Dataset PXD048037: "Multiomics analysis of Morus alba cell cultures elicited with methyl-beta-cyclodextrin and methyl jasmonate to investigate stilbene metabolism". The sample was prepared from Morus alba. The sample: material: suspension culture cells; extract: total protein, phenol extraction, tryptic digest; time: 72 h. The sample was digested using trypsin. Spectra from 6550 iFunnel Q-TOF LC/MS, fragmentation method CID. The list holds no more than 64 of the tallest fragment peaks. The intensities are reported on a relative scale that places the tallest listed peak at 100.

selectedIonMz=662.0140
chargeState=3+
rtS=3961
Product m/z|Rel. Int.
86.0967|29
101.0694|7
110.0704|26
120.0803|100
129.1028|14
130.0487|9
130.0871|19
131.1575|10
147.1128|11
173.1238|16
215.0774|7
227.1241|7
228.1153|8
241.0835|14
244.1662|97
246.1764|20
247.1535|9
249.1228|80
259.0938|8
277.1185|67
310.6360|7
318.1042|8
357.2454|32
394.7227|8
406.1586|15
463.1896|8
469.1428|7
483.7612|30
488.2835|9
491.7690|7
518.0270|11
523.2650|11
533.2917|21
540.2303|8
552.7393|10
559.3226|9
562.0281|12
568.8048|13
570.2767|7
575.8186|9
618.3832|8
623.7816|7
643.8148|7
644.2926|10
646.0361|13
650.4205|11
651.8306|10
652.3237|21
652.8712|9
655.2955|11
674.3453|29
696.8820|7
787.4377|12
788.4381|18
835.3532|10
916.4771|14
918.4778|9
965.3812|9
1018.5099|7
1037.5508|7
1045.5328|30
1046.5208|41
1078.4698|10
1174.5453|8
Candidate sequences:
- SLLRPDFHVAAQNCWVK (70%)
Observed mass: 1983.020 Da
Peak labels: y1+ = 147.11; y2+ = 246.18; y9+ = 1018.51; y11++ = 651.83; b8++ = 483.76; b9++ = 533.29; b10++ = 568.80; y1-H2O+ = 129.10; y1-NH3+ = 130.09; imm(L/I) = 86.10; imm(Q) = 101.07; imm(H) = 110.07; imm(F) = 120.08